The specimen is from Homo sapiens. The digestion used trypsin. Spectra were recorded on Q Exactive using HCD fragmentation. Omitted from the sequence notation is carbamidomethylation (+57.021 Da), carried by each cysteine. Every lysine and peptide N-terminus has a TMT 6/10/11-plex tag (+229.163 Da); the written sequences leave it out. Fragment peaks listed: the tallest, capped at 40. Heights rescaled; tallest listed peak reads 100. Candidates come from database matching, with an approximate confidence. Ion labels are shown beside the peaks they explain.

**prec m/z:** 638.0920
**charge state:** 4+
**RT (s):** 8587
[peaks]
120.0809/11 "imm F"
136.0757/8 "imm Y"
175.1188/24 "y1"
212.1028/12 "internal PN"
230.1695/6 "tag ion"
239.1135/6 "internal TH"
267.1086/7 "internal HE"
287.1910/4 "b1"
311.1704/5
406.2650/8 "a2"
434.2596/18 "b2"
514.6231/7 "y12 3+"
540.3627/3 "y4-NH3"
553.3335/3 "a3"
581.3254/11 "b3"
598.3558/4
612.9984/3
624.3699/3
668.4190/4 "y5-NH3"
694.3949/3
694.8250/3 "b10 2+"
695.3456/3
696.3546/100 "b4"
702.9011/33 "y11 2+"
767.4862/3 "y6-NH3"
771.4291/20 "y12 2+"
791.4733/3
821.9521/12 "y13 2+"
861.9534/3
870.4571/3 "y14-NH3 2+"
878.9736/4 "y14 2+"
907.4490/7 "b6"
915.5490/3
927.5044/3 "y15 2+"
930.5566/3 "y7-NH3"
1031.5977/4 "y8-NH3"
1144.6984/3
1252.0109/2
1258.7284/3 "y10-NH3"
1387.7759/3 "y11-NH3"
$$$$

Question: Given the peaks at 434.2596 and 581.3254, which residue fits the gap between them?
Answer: For a gap of 147.0658, the match is phenylalanine (F), with residue mass 147.0684.

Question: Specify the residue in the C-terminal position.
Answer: Arginine [R].

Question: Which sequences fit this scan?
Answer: GFFDPNTHENLTYVQLLRR
Confidence in the match: secure

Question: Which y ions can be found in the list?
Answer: y1, y11, y12, y13, y14 and y15.

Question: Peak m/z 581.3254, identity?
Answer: You are looking at b3 at m/z 581.3254, which corresponds to the first 3 residues (GFF), charge 1+.

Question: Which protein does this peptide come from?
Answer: Epiplakin (EPPK1, P58107), residues 2385 to 2403.

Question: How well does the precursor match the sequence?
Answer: Since the calculated m/z is 638.0920, the error works out to 0.0 ppm.